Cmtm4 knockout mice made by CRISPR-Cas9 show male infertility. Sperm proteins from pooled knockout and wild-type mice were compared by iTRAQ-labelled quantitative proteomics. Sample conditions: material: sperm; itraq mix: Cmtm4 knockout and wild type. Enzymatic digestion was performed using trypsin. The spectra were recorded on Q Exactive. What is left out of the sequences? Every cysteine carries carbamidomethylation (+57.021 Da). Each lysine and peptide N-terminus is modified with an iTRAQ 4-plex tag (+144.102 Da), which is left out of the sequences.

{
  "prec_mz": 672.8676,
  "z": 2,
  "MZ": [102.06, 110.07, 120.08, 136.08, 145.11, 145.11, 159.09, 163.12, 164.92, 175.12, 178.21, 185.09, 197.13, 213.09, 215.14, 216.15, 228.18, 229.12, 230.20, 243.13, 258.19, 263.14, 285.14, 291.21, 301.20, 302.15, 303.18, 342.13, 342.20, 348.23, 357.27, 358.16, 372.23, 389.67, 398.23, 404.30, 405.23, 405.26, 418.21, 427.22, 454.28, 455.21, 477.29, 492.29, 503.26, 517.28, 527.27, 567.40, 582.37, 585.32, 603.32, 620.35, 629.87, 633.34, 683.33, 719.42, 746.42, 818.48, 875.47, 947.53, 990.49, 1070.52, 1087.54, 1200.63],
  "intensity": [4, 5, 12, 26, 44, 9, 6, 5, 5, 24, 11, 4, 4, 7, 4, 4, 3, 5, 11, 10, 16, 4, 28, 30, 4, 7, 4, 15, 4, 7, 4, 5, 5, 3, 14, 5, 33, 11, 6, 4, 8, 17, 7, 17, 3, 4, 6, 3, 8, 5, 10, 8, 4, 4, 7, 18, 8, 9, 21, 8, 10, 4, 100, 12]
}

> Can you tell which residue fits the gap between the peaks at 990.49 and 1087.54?
For a gap of 97.05, the match is proline (P), with residue mass 97.05.

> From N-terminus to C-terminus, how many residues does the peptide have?
10 residues in total.

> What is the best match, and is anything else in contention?
  IPDEIIDMVR: 99%

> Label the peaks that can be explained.
- 175.12: y1
- 405.23: y3
- 633.34: y5
- 746.42: y6
- 875.47: y7
- 990.49: y8
- 1087.54: y9
- 258.19: b1
- 1070.52: y9-NH3
- 230.20: a1
- 342.13: internal-PDE
- 342.20: internal-IID
- 358.16: internal-DEI
- 455.21: internal-PDEI
- 683.33: internal-PDEIID
- 102.06: immonium E
- 145.11: tag ion

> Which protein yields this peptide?
U6 snRNA-associated Sm-like protein LSm4 (Lsm4, Q9QXA5), residues 71 to 80.